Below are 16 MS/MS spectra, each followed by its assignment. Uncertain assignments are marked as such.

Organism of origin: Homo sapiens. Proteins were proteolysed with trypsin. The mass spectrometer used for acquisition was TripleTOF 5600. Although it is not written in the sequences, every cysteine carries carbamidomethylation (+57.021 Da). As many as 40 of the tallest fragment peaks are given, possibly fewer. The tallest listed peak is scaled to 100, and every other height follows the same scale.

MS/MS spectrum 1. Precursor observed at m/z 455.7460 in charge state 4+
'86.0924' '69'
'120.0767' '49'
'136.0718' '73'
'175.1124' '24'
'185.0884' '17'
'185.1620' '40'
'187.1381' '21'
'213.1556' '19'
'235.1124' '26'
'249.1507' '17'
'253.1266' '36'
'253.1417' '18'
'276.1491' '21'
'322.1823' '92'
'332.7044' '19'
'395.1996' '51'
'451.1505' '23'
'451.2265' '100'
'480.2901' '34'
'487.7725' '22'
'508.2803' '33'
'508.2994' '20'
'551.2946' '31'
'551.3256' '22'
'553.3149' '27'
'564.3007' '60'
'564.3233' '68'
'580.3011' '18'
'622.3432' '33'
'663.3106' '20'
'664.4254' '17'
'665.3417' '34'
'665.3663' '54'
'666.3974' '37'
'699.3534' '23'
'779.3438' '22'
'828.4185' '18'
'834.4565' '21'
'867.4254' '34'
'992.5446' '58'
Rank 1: LVARPEPATGYTLEFR (strong, 90%)
Explained intensity: 43%
Ion assignments:
y3: 451.2265
y2: 322.1823
imm(Y): 136.0718
y4: 564.3233
b10: 992.5446
y5: 665.3663
a2: 185.1620
b6: 666.3974
y7-H2O: 867.4254
b10-H2O(2+): 487.7725
b2: 213.1556
y6: 828.4185

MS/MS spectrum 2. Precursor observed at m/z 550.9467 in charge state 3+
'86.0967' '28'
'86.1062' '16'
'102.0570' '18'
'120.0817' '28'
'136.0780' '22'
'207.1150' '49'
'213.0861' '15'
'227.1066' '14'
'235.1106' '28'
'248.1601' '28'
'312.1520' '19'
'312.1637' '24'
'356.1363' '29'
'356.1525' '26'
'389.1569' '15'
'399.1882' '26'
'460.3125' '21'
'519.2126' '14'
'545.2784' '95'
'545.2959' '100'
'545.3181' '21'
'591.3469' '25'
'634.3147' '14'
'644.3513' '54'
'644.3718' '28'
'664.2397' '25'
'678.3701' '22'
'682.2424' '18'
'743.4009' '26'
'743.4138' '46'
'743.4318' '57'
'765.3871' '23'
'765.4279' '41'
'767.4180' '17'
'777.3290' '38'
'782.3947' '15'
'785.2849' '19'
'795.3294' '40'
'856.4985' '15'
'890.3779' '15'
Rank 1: CDFTGTLIVVPDVSK (strong, 90%)
Explained intensity: 45%
Ion assignments:
y5: 545.2959
precursor-NH3(3+): 545.2784
y7: 743.4318
y6: 644.3513
b7: 795.3294
b7-H2O: 777.3290
imm(L/I): 86.0967
imm(F): 120.0817
b6-H2O: 664.2397
int VPD: 312.1520
b6: 682.2424
int PD: 213.0861
y8: 856.4985

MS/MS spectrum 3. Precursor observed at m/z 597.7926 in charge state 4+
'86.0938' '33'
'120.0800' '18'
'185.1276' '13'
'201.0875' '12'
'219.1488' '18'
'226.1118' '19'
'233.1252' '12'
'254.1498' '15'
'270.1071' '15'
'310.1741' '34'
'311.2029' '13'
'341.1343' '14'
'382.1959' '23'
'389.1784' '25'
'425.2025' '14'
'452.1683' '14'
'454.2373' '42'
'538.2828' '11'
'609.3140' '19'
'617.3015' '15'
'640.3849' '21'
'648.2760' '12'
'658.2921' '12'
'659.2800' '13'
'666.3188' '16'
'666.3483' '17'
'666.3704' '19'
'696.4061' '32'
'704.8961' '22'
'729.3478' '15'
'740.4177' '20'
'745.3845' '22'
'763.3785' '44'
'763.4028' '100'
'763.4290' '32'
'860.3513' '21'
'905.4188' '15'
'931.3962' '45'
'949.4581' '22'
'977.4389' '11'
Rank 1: ALSAVHSPTFCQLACGQDGQLK (weak, 60%)
Ion assignments:
b8: 763.4028
imm(L/I): 86.0938
y7: 745.3845
imm(F): 120.0800
b7: 666.3483
y8: 905.4188
b3-H2O: 254.1498
b2: 185.1276

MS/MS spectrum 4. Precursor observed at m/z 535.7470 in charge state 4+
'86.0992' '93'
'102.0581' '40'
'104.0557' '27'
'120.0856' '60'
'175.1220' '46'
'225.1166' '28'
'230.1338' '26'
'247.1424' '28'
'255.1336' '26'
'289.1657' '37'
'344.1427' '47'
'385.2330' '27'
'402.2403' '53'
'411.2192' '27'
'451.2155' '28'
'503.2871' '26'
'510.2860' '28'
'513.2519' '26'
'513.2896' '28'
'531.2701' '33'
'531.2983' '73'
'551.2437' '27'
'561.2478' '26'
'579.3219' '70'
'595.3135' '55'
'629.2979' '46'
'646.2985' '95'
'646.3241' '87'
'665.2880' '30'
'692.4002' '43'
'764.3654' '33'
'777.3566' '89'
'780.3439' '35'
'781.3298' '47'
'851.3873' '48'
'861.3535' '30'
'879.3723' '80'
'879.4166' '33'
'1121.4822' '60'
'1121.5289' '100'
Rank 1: DPTVHDDVLELEMDELNR (very strong, 99%)
Explained intensity: 43%
Ion assignments:
b10: 1121.5289
imm(L/I): 86.0992
y6: 777.3566
y5: 646.3241
b8: 879.3723
y4: 531.2983
y3: 402.2403
y1: 175.1220
y5-NH3: 629.2979
y2: 289.1657
b6: 665.2880
y4-H2O: 513.2896
imm(M): 104.0557

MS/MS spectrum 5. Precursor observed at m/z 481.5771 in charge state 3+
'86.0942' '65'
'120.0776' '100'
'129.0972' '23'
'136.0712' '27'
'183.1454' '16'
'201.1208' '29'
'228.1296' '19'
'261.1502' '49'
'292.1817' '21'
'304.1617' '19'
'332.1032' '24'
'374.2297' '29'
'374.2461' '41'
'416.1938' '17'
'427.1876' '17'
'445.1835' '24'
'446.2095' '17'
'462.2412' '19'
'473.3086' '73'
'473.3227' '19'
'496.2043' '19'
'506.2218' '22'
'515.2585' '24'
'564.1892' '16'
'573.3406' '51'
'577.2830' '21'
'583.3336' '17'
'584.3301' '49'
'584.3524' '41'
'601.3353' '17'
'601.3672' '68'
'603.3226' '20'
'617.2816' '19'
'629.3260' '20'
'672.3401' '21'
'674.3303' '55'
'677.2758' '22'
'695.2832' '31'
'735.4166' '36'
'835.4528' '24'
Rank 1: LDDTYSFQVINK (strong, 90%)
Explained intensity: 34%
Ion assignments:
y4: 473.3086
y5: 601.3672
imm(L/I): 86.0942
y5-NH3: 584.3301
y3: 374.2461
b6: 695.2832
a2: 201.1208
y7: 835.4528
b6-H2O: 677.2758
b4-H2O: 427.1876

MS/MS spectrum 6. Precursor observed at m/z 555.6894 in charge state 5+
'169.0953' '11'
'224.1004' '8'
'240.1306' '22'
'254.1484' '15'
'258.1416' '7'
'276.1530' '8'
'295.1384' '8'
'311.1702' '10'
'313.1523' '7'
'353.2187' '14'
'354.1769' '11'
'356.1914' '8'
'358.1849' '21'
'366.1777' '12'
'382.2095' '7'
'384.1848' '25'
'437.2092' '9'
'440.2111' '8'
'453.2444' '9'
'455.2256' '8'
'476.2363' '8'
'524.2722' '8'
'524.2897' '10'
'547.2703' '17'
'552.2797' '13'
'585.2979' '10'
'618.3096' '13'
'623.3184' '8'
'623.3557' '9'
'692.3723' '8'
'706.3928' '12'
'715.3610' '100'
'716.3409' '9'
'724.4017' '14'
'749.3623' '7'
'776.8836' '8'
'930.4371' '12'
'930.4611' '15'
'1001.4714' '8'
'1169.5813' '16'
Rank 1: LASVPAGGAVAVSAAPGSAAPAAGSAPAAAEEK (strong, 90%)
Explained intensity: 71%
Ion assignments:
y7: 715.3610
int PGSAA: 384.1848
y7(2+): 358.1849
y5: 547.2703
y13: 1169.5813
b3-H2O: 254.1484
y10: 930.4611
b9: 724.4017
b4-H2O: 353.2187
y6: 618.3096
precursor-NH3(5+): 552.2797
b9-H2O: 706.3928
int PAGGA: 354.1769
int PA: 169.0953
int AAPA: 311.1702
y13(2+): 585.2979
int PAGGAV: 453.2444
y2: 276.1530
y18(2+): 776.8836
y4: 476.2363
int PAAGSA: 455.2256
int PAAAE: 440.2111
y2-H2O: 258.1416
int APGS: 313.1523

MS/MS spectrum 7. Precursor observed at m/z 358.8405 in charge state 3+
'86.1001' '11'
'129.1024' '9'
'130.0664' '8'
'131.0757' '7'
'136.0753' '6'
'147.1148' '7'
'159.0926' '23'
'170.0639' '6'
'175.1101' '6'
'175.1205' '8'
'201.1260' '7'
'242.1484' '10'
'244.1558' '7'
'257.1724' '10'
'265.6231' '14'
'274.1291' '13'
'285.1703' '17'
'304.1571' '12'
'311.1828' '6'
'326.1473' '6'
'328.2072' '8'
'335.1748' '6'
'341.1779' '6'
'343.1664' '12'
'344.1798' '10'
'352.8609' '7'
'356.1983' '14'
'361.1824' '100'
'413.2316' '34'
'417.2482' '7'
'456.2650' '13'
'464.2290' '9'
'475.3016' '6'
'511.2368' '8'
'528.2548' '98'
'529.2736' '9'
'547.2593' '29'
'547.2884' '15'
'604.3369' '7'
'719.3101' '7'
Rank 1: RGAAGDWGER (very strong, 99%)
Explained intensity: 65%
Ion assignments:
y3: 361.1824
b6: 528.2548
b5: 413.2316
y4: 547.2593
imm(W): 159.0926
b3: 285.1703
b4: 356.1983
y4-NH3(2+): 265.6231
y2: 304.1571
y3-H2O: 343.1664
a3: 257.1724
a4: 328.2072
y1: 175.1205
y6: 719.3101

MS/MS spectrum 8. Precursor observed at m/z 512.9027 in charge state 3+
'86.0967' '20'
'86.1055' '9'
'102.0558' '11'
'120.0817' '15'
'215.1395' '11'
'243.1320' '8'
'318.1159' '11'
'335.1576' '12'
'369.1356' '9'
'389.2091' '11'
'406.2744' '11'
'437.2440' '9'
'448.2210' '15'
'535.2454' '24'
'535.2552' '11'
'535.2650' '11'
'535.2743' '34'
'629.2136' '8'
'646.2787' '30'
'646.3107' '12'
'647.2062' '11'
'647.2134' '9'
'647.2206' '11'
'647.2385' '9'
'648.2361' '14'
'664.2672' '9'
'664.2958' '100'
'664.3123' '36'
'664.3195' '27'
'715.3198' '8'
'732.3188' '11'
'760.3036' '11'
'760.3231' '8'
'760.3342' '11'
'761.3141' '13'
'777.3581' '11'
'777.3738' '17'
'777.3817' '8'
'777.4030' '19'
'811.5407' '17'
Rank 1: MEEADALIESLCR (strong, 90%)
Explained intensity: 18%
Ion assignments:
y5: 664.3123
imm(L/I): 86.0967
y6: 777.4030
y4: 535.2650
imm(E): 102.0558
b6: 647.2385
b7: 760.3231

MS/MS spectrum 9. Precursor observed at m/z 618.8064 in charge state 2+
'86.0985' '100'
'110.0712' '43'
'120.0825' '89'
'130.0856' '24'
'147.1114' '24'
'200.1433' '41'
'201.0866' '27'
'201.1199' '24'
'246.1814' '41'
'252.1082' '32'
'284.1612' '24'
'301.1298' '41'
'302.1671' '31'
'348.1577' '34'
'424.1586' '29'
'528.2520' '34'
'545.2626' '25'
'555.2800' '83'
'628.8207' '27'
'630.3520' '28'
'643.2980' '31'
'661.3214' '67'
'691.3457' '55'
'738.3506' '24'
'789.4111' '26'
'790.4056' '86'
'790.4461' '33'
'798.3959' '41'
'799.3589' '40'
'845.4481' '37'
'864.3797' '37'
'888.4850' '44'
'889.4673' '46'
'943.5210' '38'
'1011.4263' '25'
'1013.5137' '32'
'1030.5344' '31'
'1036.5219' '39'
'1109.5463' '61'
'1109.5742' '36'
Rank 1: SLM(+15.99)VVGIDVCK (strong, 90%)
Explained intensity: 27%
Ion assignments:
imm(L/I): 86.0985
y7: 790.4056
y6: 691.3457
y8: 889.4673
y9: 1036.5219
b3: 348.1577
y1: 147.1114
y1-NH3: 130.0856
b2: 201.1199

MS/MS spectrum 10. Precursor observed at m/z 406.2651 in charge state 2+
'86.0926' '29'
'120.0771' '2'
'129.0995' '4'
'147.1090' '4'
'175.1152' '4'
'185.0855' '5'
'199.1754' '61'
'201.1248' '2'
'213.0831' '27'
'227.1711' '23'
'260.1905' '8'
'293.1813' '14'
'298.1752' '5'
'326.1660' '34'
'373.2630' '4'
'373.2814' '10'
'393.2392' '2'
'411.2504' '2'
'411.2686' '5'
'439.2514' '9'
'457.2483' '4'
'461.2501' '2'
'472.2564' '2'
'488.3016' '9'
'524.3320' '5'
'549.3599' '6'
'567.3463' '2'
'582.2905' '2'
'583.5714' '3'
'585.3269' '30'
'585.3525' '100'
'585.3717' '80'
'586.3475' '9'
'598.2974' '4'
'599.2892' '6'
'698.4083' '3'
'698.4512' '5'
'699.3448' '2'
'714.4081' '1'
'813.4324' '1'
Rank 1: ILPDILK (moderate, 75%)
Ion assignments:
y5: 585.3525
a2: 199.1754
int LPD: 326.1660
b2: 227.1711
y5(2+): 293.1813
y3: 373.2814
b4: 439.2514
y4: 488.3016
y2: 260.1905
y6: 698.4512
y1-H2O: 129.0995
y1: 147.1090
y5-H2O: 567.3463

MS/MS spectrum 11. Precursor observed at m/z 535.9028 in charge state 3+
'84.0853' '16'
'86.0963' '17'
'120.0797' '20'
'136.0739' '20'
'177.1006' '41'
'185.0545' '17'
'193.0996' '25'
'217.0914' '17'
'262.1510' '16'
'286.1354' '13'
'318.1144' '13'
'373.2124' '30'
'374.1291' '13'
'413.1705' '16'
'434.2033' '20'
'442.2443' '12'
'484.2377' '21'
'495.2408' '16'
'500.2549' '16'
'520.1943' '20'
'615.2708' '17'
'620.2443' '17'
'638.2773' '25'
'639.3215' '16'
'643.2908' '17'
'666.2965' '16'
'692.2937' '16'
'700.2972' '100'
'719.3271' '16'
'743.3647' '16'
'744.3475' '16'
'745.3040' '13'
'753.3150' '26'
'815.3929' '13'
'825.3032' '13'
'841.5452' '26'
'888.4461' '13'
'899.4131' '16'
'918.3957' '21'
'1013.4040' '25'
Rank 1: unidentified

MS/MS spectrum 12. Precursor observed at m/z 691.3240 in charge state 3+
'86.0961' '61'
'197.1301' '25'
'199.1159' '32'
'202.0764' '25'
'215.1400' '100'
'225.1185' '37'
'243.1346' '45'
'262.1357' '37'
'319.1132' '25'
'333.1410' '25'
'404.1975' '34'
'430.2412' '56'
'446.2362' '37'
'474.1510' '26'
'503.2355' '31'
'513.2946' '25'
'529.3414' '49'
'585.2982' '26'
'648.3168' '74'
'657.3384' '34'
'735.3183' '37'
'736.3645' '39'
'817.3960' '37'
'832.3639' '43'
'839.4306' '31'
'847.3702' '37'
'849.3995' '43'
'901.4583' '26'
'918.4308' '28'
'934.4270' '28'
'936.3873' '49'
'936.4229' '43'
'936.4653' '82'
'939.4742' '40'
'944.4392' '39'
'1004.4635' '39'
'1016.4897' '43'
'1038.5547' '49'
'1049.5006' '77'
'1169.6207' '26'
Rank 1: unknown

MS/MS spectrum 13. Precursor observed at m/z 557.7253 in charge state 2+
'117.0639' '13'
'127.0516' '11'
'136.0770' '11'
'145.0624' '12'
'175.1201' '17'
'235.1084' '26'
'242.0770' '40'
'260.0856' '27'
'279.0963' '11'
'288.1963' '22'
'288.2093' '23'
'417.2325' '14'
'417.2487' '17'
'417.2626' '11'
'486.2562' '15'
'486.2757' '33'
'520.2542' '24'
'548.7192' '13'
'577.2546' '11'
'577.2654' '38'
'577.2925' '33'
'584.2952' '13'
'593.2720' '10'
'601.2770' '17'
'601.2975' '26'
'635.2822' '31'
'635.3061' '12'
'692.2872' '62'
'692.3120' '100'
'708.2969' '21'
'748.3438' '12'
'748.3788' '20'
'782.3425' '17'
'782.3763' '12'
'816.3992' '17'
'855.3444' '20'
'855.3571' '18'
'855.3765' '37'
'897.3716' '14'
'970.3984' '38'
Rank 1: no confident match

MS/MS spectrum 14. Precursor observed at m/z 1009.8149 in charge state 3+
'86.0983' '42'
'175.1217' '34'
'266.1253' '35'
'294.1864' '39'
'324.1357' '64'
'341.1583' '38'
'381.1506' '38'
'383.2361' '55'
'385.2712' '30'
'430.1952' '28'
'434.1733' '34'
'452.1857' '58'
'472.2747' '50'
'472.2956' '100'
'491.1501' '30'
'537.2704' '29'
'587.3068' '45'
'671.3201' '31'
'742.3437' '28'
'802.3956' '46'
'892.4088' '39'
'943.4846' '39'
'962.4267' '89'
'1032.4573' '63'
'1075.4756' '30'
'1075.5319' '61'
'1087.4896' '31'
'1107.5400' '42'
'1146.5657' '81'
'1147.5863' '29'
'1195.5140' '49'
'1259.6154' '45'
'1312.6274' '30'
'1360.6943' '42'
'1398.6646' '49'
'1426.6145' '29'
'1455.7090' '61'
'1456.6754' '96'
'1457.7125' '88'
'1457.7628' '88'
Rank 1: no reliable match

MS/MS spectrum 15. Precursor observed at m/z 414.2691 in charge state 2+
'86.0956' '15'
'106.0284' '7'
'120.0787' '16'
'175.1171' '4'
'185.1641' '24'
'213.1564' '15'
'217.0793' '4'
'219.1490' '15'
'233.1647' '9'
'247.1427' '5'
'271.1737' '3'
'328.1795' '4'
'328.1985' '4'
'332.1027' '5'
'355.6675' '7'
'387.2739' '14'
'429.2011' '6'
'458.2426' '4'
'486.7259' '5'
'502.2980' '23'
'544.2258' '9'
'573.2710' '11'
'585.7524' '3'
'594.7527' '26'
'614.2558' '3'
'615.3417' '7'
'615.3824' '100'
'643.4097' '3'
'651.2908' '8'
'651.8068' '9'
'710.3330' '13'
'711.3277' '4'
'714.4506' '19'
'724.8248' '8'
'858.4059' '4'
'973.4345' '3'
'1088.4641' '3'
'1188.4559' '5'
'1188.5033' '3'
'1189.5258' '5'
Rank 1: LVIDVIR (strong, 90%)
Explained intensity: 50%
Ion assignments:
y5: 615.3824
a2: 185.1641
y4: 502.2980
y6: 714.4506
imm(L/I): 86.0956
b2: 213.1564
y3: 387.2739
y1: 175.1171
y2-NH3: 271.1737

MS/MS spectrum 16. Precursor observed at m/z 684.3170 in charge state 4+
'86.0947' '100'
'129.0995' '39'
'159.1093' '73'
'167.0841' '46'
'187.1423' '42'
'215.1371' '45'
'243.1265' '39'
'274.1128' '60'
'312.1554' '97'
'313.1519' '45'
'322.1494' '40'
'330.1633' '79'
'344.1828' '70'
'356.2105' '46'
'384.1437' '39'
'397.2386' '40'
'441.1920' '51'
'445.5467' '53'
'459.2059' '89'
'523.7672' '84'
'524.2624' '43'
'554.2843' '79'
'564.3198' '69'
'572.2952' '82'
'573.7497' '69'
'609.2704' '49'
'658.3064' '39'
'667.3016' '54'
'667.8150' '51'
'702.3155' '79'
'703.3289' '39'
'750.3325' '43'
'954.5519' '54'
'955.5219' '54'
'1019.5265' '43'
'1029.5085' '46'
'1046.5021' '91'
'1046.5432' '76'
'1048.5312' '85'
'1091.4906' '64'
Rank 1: no peptide assigned